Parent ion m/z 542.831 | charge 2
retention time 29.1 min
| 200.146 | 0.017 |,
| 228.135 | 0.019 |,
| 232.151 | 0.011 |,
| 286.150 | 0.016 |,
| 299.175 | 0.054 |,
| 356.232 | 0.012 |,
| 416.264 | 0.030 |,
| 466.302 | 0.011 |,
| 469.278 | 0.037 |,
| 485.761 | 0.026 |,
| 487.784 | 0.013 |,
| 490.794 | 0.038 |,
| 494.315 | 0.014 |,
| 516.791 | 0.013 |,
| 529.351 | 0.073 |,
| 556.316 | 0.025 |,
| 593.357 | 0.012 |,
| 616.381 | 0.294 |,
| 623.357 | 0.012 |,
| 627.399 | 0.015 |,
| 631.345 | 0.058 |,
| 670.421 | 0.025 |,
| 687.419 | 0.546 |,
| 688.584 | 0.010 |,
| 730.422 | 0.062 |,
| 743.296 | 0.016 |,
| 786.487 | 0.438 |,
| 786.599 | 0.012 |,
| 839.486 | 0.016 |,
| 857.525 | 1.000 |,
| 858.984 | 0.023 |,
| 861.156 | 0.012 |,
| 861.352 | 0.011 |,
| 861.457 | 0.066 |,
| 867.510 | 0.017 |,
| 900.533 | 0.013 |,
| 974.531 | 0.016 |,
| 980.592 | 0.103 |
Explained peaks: {"y4": 416.264, "y5": 529.351, "y6": 616.381, "y7": 687.419, "y8": 786.487, "y9": 857.525, "b2": 228.135, "b3": 299.175, "b5": 469.278, "b6": 556.316, "y3-NH3": 286.150}
Peptide matches:
1. NIAVASIIAGR: 99%
Formula: C47H85N15O14 | Share of listed intensity explained: 80% | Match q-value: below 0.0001 | Neutral mass: 1083.647 Da

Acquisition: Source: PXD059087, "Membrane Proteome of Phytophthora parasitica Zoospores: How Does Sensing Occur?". Sample origin: Phytophthora nicotianae. For digestion, trypsin was used. What were the spectra measured on? timsTOF Pro.